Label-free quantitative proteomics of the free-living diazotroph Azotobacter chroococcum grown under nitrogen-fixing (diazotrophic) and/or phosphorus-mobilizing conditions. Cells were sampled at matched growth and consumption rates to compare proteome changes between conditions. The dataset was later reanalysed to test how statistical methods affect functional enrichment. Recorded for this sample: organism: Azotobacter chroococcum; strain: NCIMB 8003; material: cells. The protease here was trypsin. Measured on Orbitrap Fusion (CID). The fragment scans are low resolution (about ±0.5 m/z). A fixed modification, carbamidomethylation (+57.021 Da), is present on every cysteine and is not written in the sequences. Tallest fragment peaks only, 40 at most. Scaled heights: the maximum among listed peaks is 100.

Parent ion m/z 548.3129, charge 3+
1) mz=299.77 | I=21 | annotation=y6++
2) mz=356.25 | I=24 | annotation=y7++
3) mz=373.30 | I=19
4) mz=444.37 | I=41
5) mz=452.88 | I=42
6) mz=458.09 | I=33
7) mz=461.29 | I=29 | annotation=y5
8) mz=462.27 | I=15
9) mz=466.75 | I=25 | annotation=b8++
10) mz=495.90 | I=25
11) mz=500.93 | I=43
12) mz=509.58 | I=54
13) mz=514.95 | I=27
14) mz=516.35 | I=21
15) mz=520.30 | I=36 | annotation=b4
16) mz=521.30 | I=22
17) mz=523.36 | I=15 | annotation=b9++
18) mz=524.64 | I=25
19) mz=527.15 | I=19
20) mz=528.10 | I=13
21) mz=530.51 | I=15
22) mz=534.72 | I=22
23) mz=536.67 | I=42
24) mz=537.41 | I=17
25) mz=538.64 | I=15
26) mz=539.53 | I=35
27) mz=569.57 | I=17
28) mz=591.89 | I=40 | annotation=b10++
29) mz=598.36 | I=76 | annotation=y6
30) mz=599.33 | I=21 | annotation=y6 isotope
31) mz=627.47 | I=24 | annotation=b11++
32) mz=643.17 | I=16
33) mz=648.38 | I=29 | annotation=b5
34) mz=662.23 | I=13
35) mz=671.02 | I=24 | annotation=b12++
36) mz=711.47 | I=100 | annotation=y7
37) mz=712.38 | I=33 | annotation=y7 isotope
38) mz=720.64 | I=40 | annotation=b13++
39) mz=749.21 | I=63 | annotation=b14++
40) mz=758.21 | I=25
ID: FRTDKNGIIHASVGK - high, 99%
Modified residues: none
Molecular formula: C72H119N23O21
Theoretical neutral mass: 1641.8951 Da
Mass error: +13.2 ppm
Explained intensity: 49%
Cleavages seen: 9 of 14
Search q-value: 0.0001
Stretches of unproven order: F1-D4, N6-I8